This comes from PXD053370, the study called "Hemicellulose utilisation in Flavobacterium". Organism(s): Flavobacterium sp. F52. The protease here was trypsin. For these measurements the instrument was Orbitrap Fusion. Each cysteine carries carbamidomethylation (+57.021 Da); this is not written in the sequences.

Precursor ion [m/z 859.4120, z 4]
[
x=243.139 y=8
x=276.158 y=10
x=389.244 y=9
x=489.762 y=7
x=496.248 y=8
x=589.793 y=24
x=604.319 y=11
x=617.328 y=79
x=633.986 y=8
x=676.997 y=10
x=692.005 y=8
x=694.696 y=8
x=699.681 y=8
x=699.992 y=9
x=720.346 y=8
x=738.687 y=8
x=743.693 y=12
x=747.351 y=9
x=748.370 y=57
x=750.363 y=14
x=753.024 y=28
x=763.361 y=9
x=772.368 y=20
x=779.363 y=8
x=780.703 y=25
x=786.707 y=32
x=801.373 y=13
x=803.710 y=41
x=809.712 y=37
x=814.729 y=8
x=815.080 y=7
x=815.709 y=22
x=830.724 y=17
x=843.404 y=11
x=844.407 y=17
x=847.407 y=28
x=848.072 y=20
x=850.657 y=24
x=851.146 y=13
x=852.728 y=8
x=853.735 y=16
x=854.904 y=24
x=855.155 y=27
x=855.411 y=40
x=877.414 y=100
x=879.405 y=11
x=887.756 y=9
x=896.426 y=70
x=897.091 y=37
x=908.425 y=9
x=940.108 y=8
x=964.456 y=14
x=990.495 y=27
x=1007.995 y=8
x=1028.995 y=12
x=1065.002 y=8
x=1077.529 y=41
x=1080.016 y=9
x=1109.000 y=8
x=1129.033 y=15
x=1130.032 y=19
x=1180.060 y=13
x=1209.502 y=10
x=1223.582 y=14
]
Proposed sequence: KEGFNSEEASEVIHKEIEEATSLEMPMLEK
Estimated confidence: probable
Molecular formula: C147H236N36O54S2 | Monoisotopic mass: 3433.6269 Da | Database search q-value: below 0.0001 | Residues the ladder does not order: K1-A9, S10-I13, E16-E18, E19-A20, P26-M27, E29-K30
Explained peaks: 276.16 -> y2; 389.24 -> y3; 589.79 -> y10^2+; 617.33 -> y5; 748.37 -> y6; 753.02 -> b20^3+; 779.36 -> b14^2+; 786.71 -> b21^3+; 815.08 -> y21^3+; 815.71 -> b22^3+; 843.40 -> b15^2+; 854.90 -> parent-H2O^4+; 855.16 -> parent-NH3^4+; 855.41 -> parent-NH3^4+ isotope; 877.41 -> y7; 896.43 -> b24^3+; 940.11 -> b25^3+; 990.50 -> y8; 1008.00 -> y17^2+; 1029.00 -> b18^2+; 1077.53 -> y9; 1129.03 -> b20^2+